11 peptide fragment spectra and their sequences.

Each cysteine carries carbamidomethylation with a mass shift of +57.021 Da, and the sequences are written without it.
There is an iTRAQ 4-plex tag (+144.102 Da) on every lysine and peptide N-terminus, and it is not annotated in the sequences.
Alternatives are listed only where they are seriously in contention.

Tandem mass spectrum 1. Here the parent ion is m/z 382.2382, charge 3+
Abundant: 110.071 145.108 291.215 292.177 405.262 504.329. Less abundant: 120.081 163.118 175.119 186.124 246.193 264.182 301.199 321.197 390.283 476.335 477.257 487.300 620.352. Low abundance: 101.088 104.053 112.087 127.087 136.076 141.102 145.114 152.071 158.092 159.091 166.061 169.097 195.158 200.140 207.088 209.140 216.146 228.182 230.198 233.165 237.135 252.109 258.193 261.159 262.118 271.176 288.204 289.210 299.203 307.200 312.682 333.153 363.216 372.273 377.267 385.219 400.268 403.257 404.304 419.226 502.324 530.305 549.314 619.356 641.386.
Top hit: FLVHNVK, probability 90%
Precursor mass error: -7.0 ppm
Share of listed intensity explained: 70%
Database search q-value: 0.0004
Stretches of unproven order: none
Fragment matches: 291.215 = y1; 390.283 = y2; 292.177 = b1; 405.262 = b2; 504.329 = b3; 641.386 = b4; 321.197 = b4^2; 372.273 = y2-H2O; 487.300 = y3-NH3; 312.682 = y4-NH3^2; 264.182 = a1; 377.267 = a2; 476.335 = a3; 209.140 = int VH-CO; 237.135 = int VH; 252.109 = int HN; 110.071 = immonium H; 120.081 = immonium F; 145.108 = whole tag

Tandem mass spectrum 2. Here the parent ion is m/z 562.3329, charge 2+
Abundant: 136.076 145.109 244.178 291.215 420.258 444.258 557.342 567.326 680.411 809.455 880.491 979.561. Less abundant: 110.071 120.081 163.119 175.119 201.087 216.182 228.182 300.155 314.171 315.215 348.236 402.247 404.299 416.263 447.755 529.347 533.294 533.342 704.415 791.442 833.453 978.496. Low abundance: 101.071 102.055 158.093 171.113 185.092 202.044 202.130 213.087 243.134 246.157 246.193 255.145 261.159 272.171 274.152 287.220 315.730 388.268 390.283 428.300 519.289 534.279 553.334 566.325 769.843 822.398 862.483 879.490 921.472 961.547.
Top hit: VAELFEK, probability 99%
Precursor mass error: -1.4 ppm
Share of listed intensity explained: 71%
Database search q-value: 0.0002
Stretches of unproven order: none
Fragment matches: 291.215 = y1; 420.258 = y2; 567.326 = y3; 680.411 = y4; 809.455 = y5; 880.491 = y6; 244.178 = b1; 315.215 = b2; 444.258 = b3; 557.342 = b4; 704.415 = b5; 833.453 = b6; 402.247 = y2-H2O; 791.442 = y5-H2O; 862.483 = y6-H2O; 216.182 = a1; 287.220 = a2; 416.263 = a3; 529.347 = a4; 553.334 = p-H2O^2; 201.087 = int AE; 243.134 = int EL; 261.159 = int LF; 314.171 = int AEL; 102.055 = immonium E; 120.081 = immonium F; 145.109 = whole tag

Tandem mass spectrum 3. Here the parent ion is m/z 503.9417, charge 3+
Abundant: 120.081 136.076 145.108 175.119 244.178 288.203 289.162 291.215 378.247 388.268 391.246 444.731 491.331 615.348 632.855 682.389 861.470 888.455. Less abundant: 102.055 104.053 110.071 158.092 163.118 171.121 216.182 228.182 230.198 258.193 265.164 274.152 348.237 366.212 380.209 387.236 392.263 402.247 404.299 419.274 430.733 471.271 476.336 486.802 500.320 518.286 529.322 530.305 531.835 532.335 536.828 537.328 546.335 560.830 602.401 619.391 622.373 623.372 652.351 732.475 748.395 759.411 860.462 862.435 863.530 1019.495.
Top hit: LRDTEEMLSK, probability 99%
Precursor mass error: -5.3 ppm
Share of listed intensity explained: 35%
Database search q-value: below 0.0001
Stretches of unproven order: R2-D3, T4-E5
Fragment matches: 291.215 = y1; 378.247 = y2; 491.331 = y3; 622.373 = y4; 258.193 = b1; 529.322 = b3; 265.164 = b3^2; 759.411 = b5; 380.209 = b5^2; 888.455 = b6; 444.731 = b6^2; 1019.495 = b7; 230.198 = a1; 860.462 = a6; 102.055 = immonium E; 104.053 = immonium M; 145.108 = whole tag

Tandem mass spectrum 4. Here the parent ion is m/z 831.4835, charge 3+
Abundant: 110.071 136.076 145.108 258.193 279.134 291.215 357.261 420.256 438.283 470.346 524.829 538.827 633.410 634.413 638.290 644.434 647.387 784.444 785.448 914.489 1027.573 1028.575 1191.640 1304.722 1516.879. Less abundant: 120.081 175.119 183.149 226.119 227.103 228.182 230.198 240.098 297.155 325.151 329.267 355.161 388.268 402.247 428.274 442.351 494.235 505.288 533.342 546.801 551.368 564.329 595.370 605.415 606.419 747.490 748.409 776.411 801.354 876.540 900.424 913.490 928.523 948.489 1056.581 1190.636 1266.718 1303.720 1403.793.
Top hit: NLKPPTHLFLTNYNLFK, probability 90%
Precursor mass error: -1.2 ppm
Share of listed intensity explained: 26%
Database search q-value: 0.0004
Stretches of unproven order: N1-K3, P4-H7, F9-N14
Fragment matches: 291.215 = y1; 438.283 = y2; 551.368 = y3; 1303.720 = y9; 644.434 = b3; 538.827 = b7^2; 595.370 = b8^2; 110.071 = immonium H; 120.081 = immonium F; 136.076 = immonium Y; 145.108 = whole tag

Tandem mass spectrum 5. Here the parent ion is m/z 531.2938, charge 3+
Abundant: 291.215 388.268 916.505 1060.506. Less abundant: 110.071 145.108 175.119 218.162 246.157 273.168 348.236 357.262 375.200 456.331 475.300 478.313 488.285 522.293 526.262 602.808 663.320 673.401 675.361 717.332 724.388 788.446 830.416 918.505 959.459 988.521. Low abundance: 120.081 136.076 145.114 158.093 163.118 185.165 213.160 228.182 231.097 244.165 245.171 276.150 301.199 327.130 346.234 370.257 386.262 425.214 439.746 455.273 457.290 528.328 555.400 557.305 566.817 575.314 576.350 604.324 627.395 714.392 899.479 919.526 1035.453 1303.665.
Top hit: TEISFRPNDPK, probability 99%
Precursor mass error: -0.9 ppm
Share of listed intensity explained: 40%
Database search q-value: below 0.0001
Stretches of unproven order: F5-R6, P7-D9
Fragment matches: 291.215 = y1; 388.268 = y2; 714.392 = y5; 246.157 = b1; 375.200 = b2; 488.285 = b3; 575.314 = b4; 439.746 = b6^2; 602.808 = b9^2; 370.257 = y2-H2O; 557.305 = b4-H2O; 218.162 = a1; 327.130 = int PND; 120.081 = immonium F; 145.108 = whole tag

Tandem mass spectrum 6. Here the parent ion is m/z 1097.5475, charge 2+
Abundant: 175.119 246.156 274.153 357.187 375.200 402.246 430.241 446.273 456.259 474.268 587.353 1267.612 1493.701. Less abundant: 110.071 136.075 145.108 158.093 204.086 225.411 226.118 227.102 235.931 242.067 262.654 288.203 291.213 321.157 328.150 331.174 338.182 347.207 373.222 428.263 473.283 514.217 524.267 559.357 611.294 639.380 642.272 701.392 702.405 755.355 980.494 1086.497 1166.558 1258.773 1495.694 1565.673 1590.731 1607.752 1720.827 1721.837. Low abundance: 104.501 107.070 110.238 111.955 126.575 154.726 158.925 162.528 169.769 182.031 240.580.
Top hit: ETVINPETGEQIQSWYR, probability 99%
Precursor mass error: -0.9 ppm
Share of listed intensity explained: 69%
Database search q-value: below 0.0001
Stretches of unproven order: P6-E7, G9-E10, Q11-Q13
Fragment matches: 175.119 = y1; 338.182 = y2; 524.267 = y3; 611.294 = y4; 980.494 = y7; 1166.558 = y9; 1267.612 = y10; 1493.701 = y12; 1607.752 = y13; 1720.827 = y14; 274.153 = b1; 375.200 = b2; 474.268 = b3; 587.353 = b4; 701.392 = b5; 158.093 = y1-NH3; 321.157 = y2-NH3; 1590.731 = y13-NH3; 357.187 = b2-H2O; 456.259 = b3-H2O; 246.156 = a1; 347.207 = a2; 446.273 = a3; 559.357 = a4; 227.102 = int PE; 328.150 = int PET; 514.217 = int PETGE; 642.272 = int PETGEQ; 136.075 = immonium Y; 145.108 = whole tag; 1721.837 = y14 isotope

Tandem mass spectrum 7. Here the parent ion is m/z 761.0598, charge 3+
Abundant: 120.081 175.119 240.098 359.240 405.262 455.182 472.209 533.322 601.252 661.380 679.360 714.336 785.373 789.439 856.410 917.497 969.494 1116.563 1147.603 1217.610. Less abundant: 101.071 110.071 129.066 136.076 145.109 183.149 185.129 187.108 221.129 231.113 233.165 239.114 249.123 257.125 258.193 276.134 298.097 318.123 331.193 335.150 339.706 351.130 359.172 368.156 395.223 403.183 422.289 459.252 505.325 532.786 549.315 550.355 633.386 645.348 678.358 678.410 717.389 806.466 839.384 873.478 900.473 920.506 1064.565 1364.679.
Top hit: LFQQQQFTFIAALEHCR, probability 99%
Precursor mass error: -0.9 ppm
Share of listed intensity explained: 73%
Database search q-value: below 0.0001
Stretches of unproven order: none
Fragment matches: 175.119 = y1; 335.150 = y2; 472.209 = y3; 601.252 = y4; 714.336 = y5; 785.373 = y6; 856.410 = y7; 969.494 = y8; 1116.563 = y9; 1217.610 = y10; 1364.679 = y11; 258.193 = b1; 405.262 = b2; 533.322 = b3; 661.380 = b4; 789.439 = b5; 917.497 = b6; 1064.565 = b7; 318.123 = y2-NH3; 455.182 = y3-NH3; 839.384 = y7-NH3; 900.473 = b6-NH3; 1147.603 = b8-H2O; 505.325 = a3; 633.386 = a4; 185.129 = int IA; 221.129 = int FT-CO; 231.113 = int FT-H2O; 249.123 = int FT; 257.125 = int QQ; 276.134 = int FQ; 298.097 = int HC; 101.071 = immonium Q; 110.071 = immonium H; 120.081 = immonium F; 145.109 = whole tag

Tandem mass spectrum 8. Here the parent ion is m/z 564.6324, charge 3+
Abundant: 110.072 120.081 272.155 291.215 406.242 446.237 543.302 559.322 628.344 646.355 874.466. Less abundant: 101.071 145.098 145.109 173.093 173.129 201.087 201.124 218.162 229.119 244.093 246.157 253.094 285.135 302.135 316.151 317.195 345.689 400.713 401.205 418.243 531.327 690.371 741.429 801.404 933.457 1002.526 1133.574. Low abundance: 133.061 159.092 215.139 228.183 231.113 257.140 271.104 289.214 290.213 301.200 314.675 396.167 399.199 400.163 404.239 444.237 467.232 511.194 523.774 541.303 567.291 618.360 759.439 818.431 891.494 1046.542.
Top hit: TAELSLDQFHDK, probability 99%
Precursor mass error: -1.0 ppm
Share of listed intensity explained: 91%
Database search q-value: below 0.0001
Stretches of unproven order: none
Fragment matches: 291.215 = y1; 406.242 = y2; 543.302 = y3; 272.155 = y3^2; 690.371 = y4; 345.689 = y4^2; 818.431 = y5; 933.457 = y6; 467.232 = y6^2; 1046.542 = y7; 523.774 = y7^2; 1133.574 = y8; 567.291 = y8^2; 246.157 = b1; 317.195 = b2; 446.237 = b3; 559.322 = b4; 646.355 = b5; 759.439 = b6; 874.466 = b7; 1002.526 = b8; 801.404 = y5-NH3; 400.713 = y5-H2O^2; 401.205 = y5-NH3^2; 628.344 = b5-H2O; 741.429 = b6-H2O; 218.162 = a1; 418.243 = a3; 531.327 = a4; 618.360 = a5; 173.093 = int AE-CO; 173.129 = int LS-CO; 201.087 = int AE; 201.124 = int LS; 229.119 = int LD; 244.093 = int DQ; 253.094 = int HD; 257.140 = int FH-CO; 285.135 = int FH; 316.151 = int SLD; 400.163 = int FHD; 101.071 = immonium Q; 110.072 = immonium H; 120.081 = immonium F; 145.109 = whole tag

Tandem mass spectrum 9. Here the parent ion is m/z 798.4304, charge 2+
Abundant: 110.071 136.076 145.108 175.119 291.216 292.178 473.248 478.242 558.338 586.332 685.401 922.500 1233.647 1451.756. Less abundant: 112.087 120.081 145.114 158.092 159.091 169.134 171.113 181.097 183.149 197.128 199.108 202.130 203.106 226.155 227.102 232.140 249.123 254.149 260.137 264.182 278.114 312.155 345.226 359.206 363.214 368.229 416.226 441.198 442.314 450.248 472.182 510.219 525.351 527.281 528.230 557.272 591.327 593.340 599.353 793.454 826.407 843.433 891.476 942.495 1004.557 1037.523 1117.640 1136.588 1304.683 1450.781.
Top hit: FAPVDESITFIGR, probability 99%
Precursor mass error: -0.9 ppm
Share of listed intensity explained: 34%
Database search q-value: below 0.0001
Stretches of unproven order: S7-I8, T9-F10
Fragment matches: 175.119 = y1; 232.140 = y2; 345.226 = y3; 593.340 = y5; 793.454 = y7; 922.500 = y8; 1037.523 = y9; 1136.588 = y10; 1233.647 = y11; 1304.683 = y12; 292.178 = b1; 363.214 = b2; 158.092 = y1-NH3; 264.182 = a1; 312.155 = int PVD; 441.198 = int PVDE; 528.230 = int PVDES; 112.087 = immonium R-NH3; 120.081 = immonium F; 145.108 = whole tag

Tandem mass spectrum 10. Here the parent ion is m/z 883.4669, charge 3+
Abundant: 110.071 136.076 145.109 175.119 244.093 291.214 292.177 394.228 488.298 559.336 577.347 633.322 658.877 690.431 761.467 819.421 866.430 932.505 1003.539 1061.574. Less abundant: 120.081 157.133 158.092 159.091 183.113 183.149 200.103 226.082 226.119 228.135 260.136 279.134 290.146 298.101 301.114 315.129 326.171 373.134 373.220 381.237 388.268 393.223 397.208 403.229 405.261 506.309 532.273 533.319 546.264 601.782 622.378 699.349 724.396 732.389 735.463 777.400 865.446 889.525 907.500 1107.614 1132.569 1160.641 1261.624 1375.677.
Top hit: FLTALAQDGVINEEALSVTELDR, probability 99%
Precursor mass error: -1.4 ppm
Share of listed intensity explained: 66%
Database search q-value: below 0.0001
Stretches of unproven order: D8-G9
Fragment matches: 175.119 = y1; 290.146 = y2; 403.229 = y3; 532.273 = y4; 633.322 = y5; 732.389 = y6; 819.421 = y7; 932.505 = y8; 1003.539 = y9; 1261.624 = y11; 1375.677 = y12; 292.177 = b1; 405.261 = b2; 506.309 = b3; 577.347 = b4; 690.431 = b5; 761.467 = b6; 889.525 = b7; 1061.574 = b9; 1160.641 = b10; 158.092 = y1-NH3; 488.298 = b3-H2O; 559.336 = b4-H2O; 200.103 = int AQ; 228.135 = int IN; 244.093 = int QD; 301.114 = int QDG; 315.129 = int AQD; 373.134 = int NEE; 120.081 = immonium F; 145.109 = whole tag

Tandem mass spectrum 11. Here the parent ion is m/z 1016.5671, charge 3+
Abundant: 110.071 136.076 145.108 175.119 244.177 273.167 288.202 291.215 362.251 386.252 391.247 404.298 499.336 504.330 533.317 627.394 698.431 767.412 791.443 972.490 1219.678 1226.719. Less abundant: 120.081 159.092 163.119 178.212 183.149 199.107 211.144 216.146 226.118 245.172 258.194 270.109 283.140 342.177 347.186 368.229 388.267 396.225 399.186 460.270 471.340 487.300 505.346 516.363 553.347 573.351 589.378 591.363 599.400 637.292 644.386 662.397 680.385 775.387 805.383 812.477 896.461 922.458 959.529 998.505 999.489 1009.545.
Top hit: VFISAEPAPTAETHIIPQGILENAIK, probability 90%
Precursor mass error: -5.0 ppm
Share of listed intensity explained: 38%
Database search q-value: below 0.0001
Stretches of unproven order: P7-A8, P9-I16, P17-E22, N23-A24
Fragment matches: 291.215 = y1; 404.298 = y2; 589.378 = y4; 1226.719 = y10; 244.177 = b1; 391.247 = b2; 504.330 = b3; 591.363 = b4; 662.397 = b5; 791.443 = b6; 959.529 = b8; 573.351 = b4-H2O; 644.386 = b5-H2O; 283.140 = int PQG; 396.225 = int IPQG; 399.186 = int PTAE; 637.292 = int PTAETH; 110.071 = immonium H; 120.081 = immonium F; 145.108 = whole tag

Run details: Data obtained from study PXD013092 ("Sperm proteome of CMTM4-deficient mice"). Organism(s): Mus musculus. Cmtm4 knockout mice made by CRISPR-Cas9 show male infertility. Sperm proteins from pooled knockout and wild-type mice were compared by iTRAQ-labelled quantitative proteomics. Conditions of this sample: material: sperm; itraq mix: Cmtm4 knockout and wild type. The proteins were cleaved with trypsin. MS/MS acquired on Q Exactive.